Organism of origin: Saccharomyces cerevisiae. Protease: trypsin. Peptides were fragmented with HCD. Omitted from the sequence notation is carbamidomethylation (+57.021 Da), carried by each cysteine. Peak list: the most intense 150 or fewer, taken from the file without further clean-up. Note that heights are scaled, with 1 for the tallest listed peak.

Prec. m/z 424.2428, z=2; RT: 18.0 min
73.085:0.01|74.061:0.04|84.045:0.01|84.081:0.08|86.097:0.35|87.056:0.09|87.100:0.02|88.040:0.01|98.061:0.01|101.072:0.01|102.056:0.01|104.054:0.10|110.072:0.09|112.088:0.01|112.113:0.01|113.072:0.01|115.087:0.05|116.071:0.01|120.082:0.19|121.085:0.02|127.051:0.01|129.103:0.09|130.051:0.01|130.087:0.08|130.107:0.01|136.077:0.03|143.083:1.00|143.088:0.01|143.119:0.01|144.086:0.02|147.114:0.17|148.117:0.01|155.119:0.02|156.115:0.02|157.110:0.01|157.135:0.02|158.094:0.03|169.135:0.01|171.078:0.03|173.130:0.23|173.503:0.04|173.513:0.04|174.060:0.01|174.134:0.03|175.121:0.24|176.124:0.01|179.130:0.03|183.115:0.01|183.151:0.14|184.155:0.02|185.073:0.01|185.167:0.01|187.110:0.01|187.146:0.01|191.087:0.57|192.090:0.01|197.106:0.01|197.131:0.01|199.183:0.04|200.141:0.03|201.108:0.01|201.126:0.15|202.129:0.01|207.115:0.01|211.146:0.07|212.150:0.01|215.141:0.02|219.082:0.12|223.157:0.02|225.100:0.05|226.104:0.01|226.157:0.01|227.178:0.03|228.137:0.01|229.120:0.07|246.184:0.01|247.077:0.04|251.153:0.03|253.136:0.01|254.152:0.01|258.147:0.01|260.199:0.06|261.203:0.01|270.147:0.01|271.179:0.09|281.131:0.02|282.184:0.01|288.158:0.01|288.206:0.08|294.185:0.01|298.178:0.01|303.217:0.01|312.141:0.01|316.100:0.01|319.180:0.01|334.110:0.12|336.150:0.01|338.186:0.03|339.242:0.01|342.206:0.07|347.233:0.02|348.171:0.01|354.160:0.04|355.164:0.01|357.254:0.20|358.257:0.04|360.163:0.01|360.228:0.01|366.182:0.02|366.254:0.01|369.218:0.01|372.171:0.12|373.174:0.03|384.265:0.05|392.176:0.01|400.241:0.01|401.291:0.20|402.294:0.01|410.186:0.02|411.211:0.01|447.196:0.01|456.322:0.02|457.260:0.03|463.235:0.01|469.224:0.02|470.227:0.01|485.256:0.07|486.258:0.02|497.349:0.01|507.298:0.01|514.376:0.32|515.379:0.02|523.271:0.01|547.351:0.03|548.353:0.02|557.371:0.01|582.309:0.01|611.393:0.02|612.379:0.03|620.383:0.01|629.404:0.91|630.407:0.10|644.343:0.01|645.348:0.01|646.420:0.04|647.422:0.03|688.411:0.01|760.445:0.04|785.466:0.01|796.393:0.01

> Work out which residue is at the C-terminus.
That is arginine (R).

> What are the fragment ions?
{"175.121": "y1 +R", "288.206": "y2 +L", "401.291": "y3 +L", "514.376": "y4 +I", "629.404": "y5 +D", "760.445": "y6 +M", "219.082": "b2 +SM", "334.110": "b3 +D", "447.196": "b4 +I", "157.110": "y1-H2O", "158.094": "y1-NH3", "271.179": "y2-NH3", "384.265": "y3-NH3", "497.349": "y4-NH3", "611.393": "y5-H2O", "612.379": "y5-NH3", "316.100": "b3-H2O", "191.087": "a2", "199.183": "internal-IL-CO", "201.126": "internal-DI-CO", "227.178": "internal-IL", "229.120": "internal-DI", "247.077": "internal-MD", "342.206": "internal-DIL", "360.163": "internal-MDI", "86.097": "imm L/I", "88.040": "imm D", "104.054": "imm M", "112.088": "imm R-NH3", "87.100": "imm L/I 13C", "176.124": "y1 13C", "192.090": "a2 13C", "202.129": "internal-DI-CO 13C", "402.294": "y3 13C", "515.379": "y4 13C", "630.407": "y5 13C"}

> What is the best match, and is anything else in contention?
{"SMDILLR": "99%"}